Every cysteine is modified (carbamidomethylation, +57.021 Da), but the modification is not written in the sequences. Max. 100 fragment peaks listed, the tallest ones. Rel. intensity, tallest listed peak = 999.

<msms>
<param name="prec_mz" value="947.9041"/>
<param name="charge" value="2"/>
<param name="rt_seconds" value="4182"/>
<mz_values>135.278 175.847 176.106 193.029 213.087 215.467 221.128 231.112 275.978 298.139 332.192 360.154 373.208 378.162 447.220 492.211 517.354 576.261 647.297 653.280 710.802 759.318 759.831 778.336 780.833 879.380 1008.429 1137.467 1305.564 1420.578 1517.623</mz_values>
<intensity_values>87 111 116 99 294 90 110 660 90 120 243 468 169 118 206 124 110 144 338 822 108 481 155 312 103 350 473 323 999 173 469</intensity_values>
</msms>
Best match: FTEPDPAEETMAEDGQK
Conf.: almost certain, 99%
Modified residues: none
Chemical formula: C79H119N19O33S
Calculated monoisotopic mass: 1893.7938 Da
Intensity explained: 85%
Protein match: Efflux transporter (BATR1942_10820, A0ABN3ZBB0)
Organism: Bacillus atrophaeus
Stretches of unproven order: F1-E3, P6-A7, G15-K17
Matched peaks: 332.192: y(3) | 447.220: y(4) | 576.261: y(5) | 647.297: y(6) | 778.336: y(7) | 879.380: y(8) | 1008.429: y(9) | 1137.467: y(10) | 1305.564: y(12) | 653.280: y(12)(2+) | 1420.578: y(13) | 710.802: y(13)(2+) | 1517.623: y(14) | 759.318: y(14)(2+) | 378.162: b(3) | 231.112: b(2)-H2O | 360.154: b(3)-H2O | 221.128: a(2) | 213.087: PD internal | 298.139: PAE internal

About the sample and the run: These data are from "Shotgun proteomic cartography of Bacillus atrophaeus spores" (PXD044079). The sample analysed here came from Bacillus atrophaeus ATCC 9372. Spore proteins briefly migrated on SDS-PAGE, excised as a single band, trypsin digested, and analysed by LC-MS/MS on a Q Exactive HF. Recorded for this sample: strain: ATCC 9372; material: spores; extract: SDS-PAGE single band, trypsin digest. Cleaved with trypsin. Instrument for these spectra: Q Exactive HF.